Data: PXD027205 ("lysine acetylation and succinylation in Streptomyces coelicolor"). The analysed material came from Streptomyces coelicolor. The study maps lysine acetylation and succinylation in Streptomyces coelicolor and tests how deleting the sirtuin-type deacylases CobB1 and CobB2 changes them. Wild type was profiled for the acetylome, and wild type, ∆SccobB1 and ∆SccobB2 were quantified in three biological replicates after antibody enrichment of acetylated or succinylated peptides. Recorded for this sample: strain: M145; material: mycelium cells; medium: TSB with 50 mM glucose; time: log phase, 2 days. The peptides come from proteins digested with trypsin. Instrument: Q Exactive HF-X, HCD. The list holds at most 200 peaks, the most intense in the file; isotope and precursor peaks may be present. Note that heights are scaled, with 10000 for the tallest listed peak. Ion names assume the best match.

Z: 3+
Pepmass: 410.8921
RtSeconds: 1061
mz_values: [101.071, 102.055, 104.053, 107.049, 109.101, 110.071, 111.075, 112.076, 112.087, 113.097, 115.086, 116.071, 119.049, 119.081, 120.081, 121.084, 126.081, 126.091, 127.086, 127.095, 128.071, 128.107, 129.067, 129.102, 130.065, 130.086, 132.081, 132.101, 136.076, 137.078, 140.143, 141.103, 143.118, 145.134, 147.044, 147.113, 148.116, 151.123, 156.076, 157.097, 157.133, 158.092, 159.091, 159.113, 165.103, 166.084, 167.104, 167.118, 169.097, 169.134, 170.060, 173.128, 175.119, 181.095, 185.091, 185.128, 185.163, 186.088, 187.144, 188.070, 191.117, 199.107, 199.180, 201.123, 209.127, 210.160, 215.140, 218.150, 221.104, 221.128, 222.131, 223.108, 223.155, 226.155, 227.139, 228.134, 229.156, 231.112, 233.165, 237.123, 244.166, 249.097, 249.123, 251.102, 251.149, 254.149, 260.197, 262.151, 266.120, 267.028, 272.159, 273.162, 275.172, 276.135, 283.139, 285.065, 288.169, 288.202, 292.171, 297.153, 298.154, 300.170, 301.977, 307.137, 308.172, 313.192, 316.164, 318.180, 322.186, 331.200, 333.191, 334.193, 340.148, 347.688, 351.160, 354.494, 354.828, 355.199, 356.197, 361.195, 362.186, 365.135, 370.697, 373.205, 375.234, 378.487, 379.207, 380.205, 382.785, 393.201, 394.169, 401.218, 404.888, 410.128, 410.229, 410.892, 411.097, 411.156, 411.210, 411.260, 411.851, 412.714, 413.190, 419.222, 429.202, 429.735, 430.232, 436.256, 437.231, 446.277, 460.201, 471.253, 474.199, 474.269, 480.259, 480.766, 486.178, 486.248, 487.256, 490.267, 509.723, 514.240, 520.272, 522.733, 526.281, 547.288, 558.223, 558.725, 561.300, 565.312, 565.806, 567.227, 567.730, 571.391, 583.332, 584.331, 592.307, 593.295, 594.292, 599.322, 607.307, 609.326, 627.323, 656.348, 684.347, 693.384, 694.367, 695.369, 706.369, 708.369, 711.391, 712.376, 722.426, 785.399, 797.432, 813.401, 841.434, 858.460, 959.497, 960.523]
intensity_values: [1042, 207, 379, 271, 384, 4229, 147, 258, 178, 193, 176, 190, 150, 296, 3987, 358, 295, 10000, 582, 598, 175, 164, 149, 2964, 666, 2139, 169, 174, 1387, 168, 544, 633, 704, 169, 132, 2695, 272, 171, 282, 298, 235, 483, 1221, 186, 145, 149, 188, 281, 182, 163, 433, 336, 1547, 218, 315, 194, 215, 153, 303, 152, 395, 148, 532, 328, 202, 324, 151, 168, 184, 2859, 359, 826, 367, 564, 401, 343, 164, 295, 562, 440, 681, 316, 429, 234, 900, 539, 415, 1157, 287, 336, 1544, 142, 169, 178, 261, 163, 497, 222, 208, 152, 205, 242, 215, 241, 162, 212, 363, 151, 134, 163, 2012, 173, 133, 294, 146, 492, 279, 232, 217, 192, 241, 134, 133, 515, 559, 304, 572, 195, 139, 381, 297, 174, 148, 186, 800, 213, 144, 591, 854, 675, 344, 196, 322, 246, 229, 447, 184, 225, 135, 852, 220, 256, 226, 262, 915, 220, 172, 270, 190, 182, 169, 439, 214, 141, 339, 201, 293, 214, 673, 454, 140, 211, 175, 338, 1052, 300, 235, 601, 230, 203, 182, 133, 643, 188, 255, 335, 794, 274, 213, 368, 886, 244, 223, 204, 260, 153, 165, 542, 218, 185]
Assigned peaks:
y1 +K 147.113
y2 +W 333.191
y3 +L 446.277
y4 +H 583.332
y4++ 292.171
y5 +Q 711.391
y5++ 356.197
y6 +F 858.460
y6++ 429.735
y7 +T 959.497
y7++ 480.259
y8++ +K(ac) 565.312
b2 +TK(ac) 272.159
b3 +T 373.205
b4 +F 520.272
b6 +QH 785.399
b6++ 393.201
y1-H2O 129.102
y1-NH3 130.086
y2-NH3 316.164
y5-NH3 694.367
y5-NH3++ 347.688
y6-NH3 841.434
y7-H2O++ 471.253
b2-H2O 254.149
b2-NH3++ 128.071
b3-H2O 355.199
a2 244.166
precursor-H2O+++ 404.888
precursor+++ 410.892
int(QHL) 379.207
int(FQH) 413.190
int(HLW) 437.231
int(TFQH) 514.240
int(K(ac)TFQ) 547.288
immonium Q 101.071
immonium H 110.071
immonium F 120.081
immonium K(ac)-NH3 126.091
immonium K(ac) 143.118
immonium W 159.091
immonium H iso1 111.075
immonium F iso1 121.084
immonium K(ac)-NH3 iso1 127.095
y1 iso1 148.116
b2 iso1 273.162
y2 iso1 334.193
y4 iso1 584.331
y5-NH3 iso1 695.369
Peptide call: TK(ac)TFQHLWK 0.99
Modified residues: acetylation on K2 | Formula: C59H87N15O14 | Monoisotopic mass: 1229.6557 Da | Precursor error: -1.0 ppm | Explained intensity: 49% | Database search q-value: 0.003 | Protein match: L-glutamate gamma-semialdehyde dehydrogenase (SCO5520, Q8CJR1) | Location: 268-276 | Observed mass: 1229.654 Da | Specificity: one end was not made by the enzyme | Order taken from the database: none